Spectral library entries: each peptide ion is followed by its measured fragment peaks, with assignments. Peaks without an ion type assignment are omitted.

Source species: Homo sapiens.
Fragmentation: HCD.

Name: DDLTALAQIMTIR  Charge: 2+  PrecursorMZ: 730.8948
175.120 | 17 y1
203.066 | 5 a2
215.141 | 8 internal-LT
231.063 | 18 b2
344.149 | 21 b3
389.253 | 27 y3
427.185 | 29 b4-H2O
445.195 | 16 b4
498.225 | 26 b5-H2O
516.234 | 9 b5
520.299 | 21 y4
633.379 | 30 y5
761.437 | 39 y6
832.476 | 100 y7
945.561 | 74 y8
1016.599 | 71 y9
1117.647 | 36 y10
Est. probability: 0.99

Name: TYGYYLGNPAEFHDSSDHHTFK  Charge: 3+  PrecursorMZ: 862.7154
110.071 | 6 immonium H
136.076 | 43 immonium Y
147.113 | 5 y1
193.098 | 11 internal-YG-CO
221.093 | 9 internal-YG
237.124 | 100 a2
265.119 | 27 b2
275.125 | 4 internal-HH
277.155 | 5 y2-NH3
294.182 | 7 y2
298.140 | 10 internal-PAE
304.130 | 4 b3-H2O
322.140 | 30 b3
384.156 | 16 internal-YGY
395.230 | 11 y3
457.209 | 9 a4
467.193 | 5 b4-H2O
485.204 | 5 b4
514.281 | 4 y4-H2O
532.289 | 7 y4
651.338 | 4 y5-H2O
669.348 | 14 y5
818.864 | 5 y14-H2O++
827.867 | 18 y14++
913.402 | 6 y16++
958.436 | 6 y8
969.943 | 4 y17++
970.444 | 5 y17++ iso1
1051.470 | 5 y18++
1073.467 | 7 y9
1161.515 | 5 y20++
1210.526 | 9 y10
1357.593 | 9 y11
Est. probability: 0.99